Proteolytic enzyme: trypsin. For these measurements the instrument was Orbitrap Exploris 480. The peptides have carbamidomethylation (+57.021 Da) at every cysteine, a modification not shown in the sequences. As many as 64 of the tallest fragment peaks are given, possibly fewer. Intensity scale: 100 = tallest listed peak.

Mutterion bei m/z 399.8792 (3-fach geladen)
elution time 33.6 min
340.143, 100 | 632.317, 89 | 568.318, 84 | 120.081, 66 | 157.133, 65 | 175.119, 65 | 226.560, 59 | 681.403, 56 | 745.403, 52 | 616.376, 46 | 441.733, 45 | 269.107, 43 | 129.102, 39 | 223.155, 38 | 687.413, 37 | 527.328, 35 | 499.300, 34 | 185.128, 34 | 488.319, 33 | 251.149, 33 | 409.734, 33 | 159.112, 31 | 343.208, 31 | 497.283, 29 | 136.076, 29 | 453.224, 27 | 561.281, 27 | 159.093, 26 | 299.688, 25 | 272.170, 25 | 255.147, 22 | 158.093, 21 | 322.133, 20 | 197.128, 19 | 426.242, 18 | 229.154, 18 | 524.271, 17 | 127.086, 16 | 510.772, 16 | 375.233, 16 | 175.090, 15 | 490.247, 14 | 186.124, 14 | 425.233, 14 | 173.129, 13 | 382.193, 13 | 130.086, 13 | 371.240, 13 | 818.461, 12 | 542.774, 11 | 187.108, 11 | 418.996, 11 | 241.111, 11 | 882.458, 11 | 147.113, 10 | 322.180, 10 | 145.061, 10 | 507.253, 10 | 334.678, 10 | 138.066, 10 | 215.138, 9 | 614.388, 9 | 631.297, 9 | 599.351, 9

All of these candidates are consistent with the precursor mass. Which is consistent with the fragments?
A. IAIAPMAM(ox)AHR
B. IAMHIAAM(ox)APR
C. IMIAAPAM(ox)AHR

It's B: IAMHIAAM(ox)APR. The number of matched b and y ions is 4 for A, 13 for B and 2 for C.

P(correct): 99%
Peak labels: 340.143 [int AMH], 632.317 [y(6)], 568.318 [y(6)-CH4SO], 157.133 [a(2)], 175.119 [y(1)], 681.403 [y(7)-CH4SO], 745.403 [y(7)], 441.733 [y(8)++], 185.128 [b(2)], 409.734 [y(8)-CH4SO++], 343.208 [y(3)], 497.283 [y(5)-CH4SO], 453.224 [b(4)], 561.281 [y(5)], 272.170 [y(2)], 255.147 [y(2)-NH3], 158.093 [y(1)-NH3], 426.242 [y(4)-CH4SO], 510.772 [y(10)-CH4SO++], 490.247 [y(4)], 425.233 [a(4)], 382.193 [int MHI], 818.461 [y(8)-CH4SO], 542.774 [y(10)++], 882.458 [y(8)], 507.253 [y(9)++]